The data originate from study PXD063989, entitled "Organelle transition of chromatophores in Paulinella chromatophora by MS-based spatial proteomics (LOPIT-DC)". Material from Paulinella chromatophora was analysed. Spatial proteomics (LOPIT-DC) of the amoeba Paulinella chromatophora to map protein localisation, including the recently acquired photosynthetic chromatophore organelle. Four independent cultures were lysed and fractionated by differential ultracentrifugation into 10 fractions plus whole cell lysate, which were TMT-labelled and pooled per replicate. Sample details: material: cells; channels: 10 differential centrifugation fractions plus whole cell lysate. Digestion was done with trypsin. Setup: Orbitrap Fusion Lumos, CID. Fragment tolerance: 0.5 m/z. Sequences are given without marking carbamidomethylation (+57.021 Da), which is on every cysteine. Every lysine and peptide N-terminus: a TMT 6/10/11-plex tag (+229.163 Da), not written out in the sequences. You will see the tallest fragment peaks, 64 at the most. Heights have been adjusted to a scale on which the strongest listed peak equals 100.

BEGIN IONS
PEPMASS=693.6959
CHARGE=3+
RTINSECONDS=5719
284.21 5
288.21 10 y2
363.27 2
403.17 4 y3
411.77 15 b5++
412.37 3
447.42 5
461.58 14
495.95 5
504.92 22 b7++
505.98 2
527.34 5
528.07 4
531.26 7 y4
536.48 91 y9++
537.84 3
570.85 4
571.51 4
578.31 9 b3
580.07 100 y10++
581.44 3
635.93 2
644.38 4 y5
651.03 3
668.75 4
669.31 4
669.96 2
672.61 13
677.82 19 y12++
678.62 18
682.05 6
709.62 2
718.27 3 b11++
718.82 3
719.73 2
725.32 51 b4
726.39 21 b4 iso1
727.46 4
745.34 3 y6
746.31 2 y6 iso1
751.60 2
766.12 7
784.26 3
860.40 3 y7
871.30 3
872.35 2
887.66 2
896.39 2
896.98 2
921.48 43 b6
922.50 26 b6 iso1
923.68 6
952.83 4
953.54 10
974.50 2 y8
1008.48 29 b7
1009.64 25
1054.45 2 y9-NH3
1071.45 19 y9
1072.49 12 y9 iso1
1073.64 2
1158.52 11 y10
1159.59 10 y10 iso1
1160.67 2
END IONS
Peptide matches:
1. QGYFPVSPNDTLQDIR (prob. 0.99)
Modifications: only the fixed ones; Molecular formula: C90[13C]4H144N23[15N]O29; From protein: Glutamine synthetase (glnA, B1X428); Measured neutral mass: 2078.066 Da